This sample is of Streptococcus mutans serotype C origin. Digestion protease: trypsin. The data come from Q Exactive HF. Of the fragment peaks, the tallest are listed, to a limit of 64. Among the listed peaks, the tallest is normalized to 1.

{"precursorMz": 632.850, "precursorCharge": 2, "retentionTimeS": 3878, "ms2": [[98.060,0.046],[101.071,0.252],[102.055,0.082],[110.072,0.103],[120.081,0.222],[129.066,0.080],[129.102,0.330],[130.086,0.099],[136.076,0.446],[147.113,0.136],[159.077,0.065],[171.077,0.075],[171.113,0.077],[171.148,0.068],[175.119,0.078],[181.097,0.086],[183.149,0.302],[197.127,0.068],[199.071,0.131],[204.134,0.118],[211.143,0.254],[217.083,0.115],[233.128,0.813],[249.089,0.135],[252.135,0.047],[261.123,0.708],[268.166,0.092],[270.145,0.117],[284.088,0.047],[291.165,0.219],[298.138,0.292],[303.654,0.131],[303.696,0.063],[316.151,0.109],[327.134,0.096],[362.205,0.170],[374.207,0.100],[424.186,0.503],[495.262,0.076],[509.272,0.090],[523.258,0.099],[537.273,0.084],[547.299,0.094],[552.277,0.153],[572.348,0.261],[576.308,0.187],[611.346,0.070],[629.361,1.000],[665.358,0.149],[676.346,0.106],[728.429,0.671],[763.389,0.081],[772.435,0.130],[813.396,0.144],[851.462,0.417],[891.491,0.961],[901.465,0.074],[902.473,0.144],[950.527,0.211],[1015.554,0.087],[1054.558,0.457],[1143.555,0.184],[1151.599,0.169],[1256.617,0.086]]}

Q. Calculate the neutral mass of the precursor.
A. 1263.685 Da = 2 × (m/z − 1.00728).

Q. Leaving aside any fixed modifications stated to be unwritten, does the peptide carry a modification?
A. No, nothing to report.

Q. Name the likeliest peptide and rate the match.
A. NTVVSVINYQK, probability 99%

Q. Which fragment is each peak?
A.
Y immonium	136.076
y7	851.462
y1-H2O	129.102
b3-NH3	298.138
Q immonium	101.071
y8	950.527
y4	552.277
y5	665.358
y1	147.113
b2-NH3	199.071
y6-NH3++	374.207
y1-NH3	130.086

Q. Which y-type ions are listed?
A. y1, y4, y5, y7 and y8.

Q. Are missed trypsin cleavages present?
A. No, none.

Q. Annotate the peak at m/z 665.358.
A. That's y5 at m/z 665.358, in other words the last 5 residues (INYQK), charge 1+.

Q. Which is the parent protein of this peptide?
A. Trypsin-like peptidase domain-containing protein (IGS65_007600, A0AAX1K1I7), residues 70 to 80.